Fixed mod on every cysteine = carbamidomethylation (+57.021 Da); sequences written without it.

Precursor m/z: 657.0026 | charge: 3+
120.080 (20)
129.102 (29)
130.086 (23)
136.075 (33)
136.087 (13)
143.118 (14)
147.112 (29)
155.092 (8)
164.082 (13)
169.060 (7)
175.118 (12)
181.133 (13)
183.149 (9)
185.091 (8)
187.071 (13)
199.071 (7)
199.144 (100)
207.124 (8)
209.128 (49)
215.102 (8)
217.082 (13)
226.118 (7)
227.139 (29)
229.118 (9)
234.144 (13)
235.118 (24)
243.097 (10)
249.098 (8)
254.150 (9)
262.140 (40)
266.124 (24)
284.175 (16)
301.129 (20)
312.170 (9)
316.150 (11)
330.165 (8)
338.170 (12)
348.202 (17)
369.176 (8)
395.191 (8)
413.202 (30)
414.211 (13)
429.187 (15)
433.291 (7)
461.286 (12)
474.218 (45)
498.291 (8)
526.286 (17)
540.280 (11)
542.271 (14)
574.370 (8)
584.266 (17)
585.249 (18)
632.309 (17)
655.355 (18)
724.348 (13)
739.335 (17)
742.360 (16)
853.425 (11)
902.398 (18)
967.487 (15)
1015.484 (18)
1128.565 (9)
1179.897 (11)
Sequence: [Delta:H(2)C(2)]-VTEGLTDVILYHQPDDK, probable
Mass error: +1.0 ppm
Share of listed intensity explained: 68%
Bond coverage: 11 of 16
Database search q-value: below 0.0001
Protein: Heterogeneous nuclear ribonucleoprotein Q (SYNCRIP, O60506)
Position in protein: 266-282
Neutral mass: 1967.986 Da
Marked peaks:
- y1, 147.112
- y2, 262.140
- y4, 474.218
- y6, 739.335
- y7, 902.398
- y8, 1015.484
- y9, 1128.565
- b2, 227.139
- b4, 413.202
- b5, 526.286
- b7, 742.360
- y1-18, 129.102
- y1-17, 130.086
- y5-18, 584.266
- y5-17, 585.249
- b2-18, 209.128
- b3-18, 338.170
- b4-18, 395.191
- b7-18, 724.348
- a2, 199.144
- a5, 498.291
- int EG-18, 169.060
- int EG, 187.071
- int TD-18, 199.071
- int DV, 215.102
- int TD, 217.082
- int QP, 226.118
- int HQ, 266.124
- int YH, 301.129
- int TDV, 316.150
- int LTD, 330.165
- int LYH, 414.211
- int YHQ, 429.187
- int LYHQ, 542.271
- immonium Y, 136.075

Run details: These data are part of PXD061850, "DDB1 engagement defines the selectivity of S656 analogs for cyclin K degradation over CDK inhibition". The sample material stems from Homo sapiens. The sample: strain: OCI-AML5; material: cells. Proteins were subjected to digestion with trypsin. Fragmentation: HCD; instrument: Q Exactive HF.